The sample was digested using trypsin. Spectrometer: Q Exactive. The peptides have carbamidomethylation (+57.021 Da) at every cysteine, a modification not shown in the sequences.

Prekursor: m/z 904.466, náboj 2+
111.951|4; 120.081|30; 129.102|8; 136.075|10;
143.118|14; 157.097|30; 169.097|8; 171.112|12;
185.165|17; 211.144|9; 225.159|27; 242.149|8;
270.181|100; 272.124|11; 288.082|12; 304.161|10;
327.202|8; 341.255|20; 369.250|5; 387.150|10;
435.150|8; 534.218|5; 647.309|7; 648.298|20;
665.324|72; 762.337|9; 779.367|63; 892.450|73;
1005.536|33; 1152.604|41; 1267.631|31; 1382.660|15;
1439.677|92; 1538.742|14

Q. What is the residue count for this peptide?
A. The peptide is 16 residues long.

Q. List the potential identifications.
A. VGLVGDDFIINPTYRE
ID confidence: firm, 99%

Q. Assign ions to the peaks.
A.
120.081,imm F
129.102,a2
136.075,imm Y
143.118,internal GL-CO
157.097,b2
171.112,internal GL
270.181,b3
272.124,internal VGD
288.082,internal GDD
304.161,y2
327.202,internal GLVG
341.255,a4
369.250,b4
387.150,internal VGDD
435.150,internal GDDF
647.309,y5-H2O
648.298,y5-NH3
665.324,y5
762.337,y6-NH3
779.367,y6
892.450,y7
1005.536,y8
1152.604,y9
1267.631,y10
1382.660,y11
1439.677,y12
1538.742,y13